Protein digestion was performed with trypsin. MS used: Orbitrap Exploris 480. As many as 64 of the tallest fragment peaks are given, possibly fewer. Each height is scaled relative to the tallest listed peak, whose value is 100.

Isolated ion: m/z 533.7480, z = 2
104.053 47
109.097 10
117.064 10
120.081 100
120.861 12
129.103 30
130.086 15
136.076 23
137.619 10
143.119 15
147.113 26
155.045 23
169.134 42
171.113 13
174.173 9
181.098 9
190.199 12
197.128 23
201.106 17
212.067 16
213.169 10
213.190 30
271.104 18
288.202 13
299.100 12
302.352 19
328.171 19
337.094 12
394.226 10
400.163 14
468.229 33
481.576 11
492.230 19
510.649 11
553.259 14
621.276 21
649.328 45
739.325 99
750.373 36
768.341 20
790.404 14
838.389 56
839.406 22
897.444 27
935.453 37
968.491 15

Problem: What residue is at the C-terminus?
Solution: Lysine, symbol K.

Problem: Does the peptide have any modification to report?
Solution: No reportable modification.

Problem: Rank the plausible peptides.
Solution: MPVGEENYK (confident)

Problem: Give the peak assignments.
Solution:
- 147.11: y1
- 553.26: y4
- 739.33: y6
- 838.39: y7
- 935.45: y8
- 468.23: y8^2
- 328.17: b3
- 129.10: y1-H2O
- 130.09: y1-NH3
- 201.11: a2
- 104.05: imm. M
- 136.08: imm. Y

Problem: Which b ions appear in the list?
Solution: b3.

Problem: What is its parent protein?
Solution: Hydroxyacyl-thioester dehydratase type 2, mitochondrial (HTD2, P38790), residues 157 to 165.